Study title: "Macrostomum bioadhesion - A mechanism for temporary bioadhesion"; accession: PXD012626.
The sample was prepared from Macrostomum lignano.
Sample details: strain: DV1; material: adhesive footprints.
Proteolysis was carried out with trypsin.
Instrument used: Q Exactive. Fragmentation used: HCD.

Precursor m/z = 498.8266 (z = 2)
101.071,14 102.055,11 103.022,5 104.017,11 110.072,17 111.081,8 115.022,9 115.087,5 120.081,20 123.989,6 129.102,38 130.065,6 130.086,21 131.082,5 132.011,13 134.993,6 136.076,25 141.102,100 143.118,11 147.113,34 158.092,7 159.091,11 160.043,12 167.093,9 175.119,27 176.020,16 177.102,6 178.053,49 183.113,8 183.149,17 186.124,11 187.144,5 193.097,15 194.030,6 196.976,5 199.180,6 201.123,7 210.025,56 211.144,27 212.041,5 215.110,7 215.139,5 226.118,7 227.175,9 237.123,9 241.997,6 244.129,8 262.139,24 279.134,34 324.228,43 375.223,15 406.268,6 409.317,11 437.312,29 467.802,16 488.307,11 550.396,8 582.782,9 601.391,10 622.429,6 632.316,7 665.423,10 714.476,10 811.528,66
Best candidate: (cam)-KPLLLLDK
Certainty: likely, 80%
Also possible: K(cam)PLLLLDK [long shot, 5%]
Neutral mass: 995.639 Da
Fragment annotation, assuming the first:
147.113 → y1 +K
262.139 → y2 +D
375.223 → y3 +L
488.307 → y4 +L
601.391 → y5 +L
714.476 → y6 +L
811.528 → y7 +P
406.268 → y7 2+
186.124 → b1 +(cam)-K
622.429 → b5
129.102 → y1-H2O
130.086 → y1-NH3
244.129 → y2-H2O
324.228 → internal-PLL
437.312 → internal-PLLL
550.396 → internal-PLLLL
665.423 → internal-PLLLLD